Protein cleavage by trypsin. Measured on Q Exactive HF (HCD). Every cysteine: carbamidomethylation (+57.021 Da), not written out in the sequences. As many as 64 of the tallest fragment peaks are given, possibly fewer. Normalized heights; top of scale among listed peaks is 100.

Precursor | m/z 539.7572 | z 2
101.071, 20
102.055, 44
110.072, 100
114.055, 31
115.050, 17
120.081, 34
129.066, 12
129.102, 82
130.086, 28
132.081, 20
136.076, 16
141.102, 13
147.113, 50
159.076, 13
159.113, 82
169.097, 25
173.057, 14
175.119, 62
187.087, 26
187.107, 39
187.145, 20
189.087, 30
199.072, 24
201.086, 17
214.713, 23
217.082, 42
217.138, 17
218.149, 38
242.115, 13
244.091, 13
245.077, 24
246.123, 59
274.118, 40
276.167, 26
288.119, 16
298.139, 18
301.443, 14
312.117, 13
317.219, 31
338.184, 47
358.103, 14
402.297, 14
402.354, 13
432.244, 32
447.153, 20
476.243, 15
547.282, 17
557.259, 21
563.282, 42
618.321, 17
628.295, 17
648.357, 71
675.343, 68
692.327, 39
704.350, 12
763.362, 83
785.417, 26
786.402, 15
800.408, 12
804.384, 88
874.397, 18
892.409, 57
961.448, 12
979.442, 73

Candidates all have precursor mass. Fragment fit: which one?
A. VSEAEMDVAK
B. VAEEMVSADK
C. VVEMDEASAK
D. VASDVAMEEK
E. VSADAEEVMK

VSEAEMDVAK (A).

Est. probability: 0.99
Annotation:
* 147.113 = y1
* 218.149 = y2
* 317.219 = y3
* 432.244 = y4
* 563.282 = y5
* 692.327 = y6
* 763.362 = y7
* 892.409 = y8
* 979.442 = y9
* 187.107 = b2
* 129.102 = y1-H2O
* 130.086 = y1-NH3
* 874.397 = y8-H2O
* 169.097 = b2-H2O
* 298.139 = b3-H2O
* 159.113 = a2
* 288.119 = internal-SEA
* 447.153 = internal-AEMD
* 102.055 = imm E